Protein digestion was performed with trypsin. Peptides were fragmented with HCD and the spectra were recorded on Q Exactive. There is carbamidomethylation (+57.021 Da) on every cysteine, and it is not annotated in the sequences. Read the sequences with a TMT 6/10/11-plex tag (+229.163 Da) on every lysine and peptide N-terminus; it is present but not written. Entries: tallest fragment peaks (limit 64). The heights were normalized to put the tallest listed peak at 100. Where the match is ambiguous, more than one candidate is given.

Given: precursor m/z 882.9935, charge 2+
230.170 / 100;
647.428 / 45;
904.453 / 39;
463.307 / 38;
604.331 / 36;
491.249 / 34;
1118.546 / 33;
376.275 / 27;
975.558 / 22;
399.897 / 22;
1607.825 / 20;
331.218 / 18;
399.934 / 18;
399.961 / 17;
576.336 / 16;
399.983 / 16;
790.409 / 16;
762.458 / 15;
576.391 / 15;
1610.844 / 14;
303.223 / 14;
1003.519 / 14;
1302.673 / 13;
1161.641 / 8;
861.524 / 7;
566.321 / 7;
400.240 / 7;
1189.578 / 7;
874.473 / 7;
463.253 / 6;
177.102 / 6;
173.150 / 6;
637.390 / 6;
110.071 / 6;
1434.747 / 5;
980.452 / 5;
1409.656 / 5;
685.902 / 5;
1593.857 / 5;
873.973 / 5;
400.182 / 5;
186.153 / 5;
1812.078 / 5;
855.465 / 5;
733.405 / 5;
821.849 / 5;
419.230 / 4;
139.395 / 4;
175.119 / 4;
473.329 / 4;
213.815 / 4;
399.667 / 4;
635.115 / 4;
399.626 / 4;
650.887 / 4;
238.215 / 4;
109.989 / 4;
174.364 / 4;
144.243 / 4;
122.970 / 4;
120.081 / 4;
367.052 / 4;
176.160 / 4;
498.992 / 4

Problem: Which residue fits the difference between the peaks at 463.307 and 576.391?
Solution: The gap equals 113.084 and corresponds to leucine or isoleucine (L/I), which has a residue mass of 113.084.

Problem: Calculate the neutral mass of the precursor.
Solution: 1763.972 Da [(m/z − 1.00728) × 2].

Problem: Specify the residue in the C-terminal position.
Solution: K (lysine).

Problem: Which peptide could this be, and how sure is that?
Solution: TCLWNVDAISK
Probability: 0.99
Other candidates: none close

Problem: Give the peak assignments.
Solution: 230.170 cleaved tag, 303.223 a1, 331.218 b1, 376.275 y1, 400.182 internal NVDA, 463.253 a2, 463.307 y2, 491.249 b2, 576.336 a3, 576.391 y3, 604.331 b3, 647.428 y4, 762.458 y5, 790.409 b4, 861.524 y6, 873.973 precursor-H2O++, 874.473 precursor-NH3++, 904.453 b5, 975.558 y7, 1003.519 b6, 1118.546 b7, 1161.641 y8, 1189.578 b8, 1302.673 b9, 1434.747 y10

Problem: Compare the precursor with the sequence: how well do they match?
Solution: Expected m/z 882.9896; deviation +4.5 ppm.

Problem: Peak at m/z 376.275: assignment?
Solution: m/z 376.275 corresponds to y1, i.e. the last residue (K), charge 1+.

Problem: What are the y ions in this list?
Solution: y1, y2, y3, y4, y5, y6, y7, y8 and y10.